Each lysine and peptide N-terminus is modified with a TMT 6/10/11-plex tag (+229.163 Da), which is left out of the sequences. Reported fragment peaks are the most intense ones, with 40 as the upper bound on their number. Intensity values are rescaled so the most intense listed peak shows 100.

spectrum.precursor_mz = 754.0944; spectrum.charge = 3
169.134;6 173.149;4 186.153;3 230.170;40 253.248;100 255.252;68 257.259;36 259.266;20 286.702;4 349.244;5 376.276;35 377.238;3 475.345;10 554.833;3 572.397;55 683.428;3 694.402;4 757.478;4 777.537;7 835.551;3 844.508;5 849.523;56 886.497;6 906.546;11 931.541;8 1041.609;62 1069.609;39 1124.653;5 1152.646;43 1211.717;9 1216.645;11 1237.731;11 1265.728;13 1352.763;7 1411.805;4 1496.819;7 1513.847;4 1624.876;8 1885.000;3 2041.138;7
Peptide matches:
#1 FKDGYM[Oxidation]ISSGQPVK [confident]
Monoisotopic mass: 2259.2542 Da; Cleavages seen: 11 of 13; Observed mass: 2259.261 Da; Residues whose order the peaks leave open: K2-D3, G10-Q11
Matched peaks: y1 at 376.276, y2 at 475.345, y3 at 572.397, y3²⁺ at 286.702, y5 at 757.478, y6 at 844.508, y7 at 931.541, b1 at 377.238, b3 at 849.523, b4 at 906.546, b5 at 1069.609, b6 at 1216.645, b13 at 1885.000, y4-NH3 at 683.428, b6-CH4SO at 1152.646, b7-CH4SO at 1265.728, b8-CH4SO at 1352.763, b10-CH4SO at 1496.819, b11-CH4SO at 1624.876, a1 at 349.244, a5 at 1041.609, intact tag at 230.170

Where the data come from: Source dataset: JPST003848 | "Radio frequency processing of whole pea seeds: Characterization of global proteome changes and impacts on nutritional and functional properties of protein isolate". The sample was obtained from Lathyrus oleraceus subsp. oleraceus. Sample details: material: seed protein isolate. Enzymatic digestion was performed using trypsin. Which instrument? Q Exactive.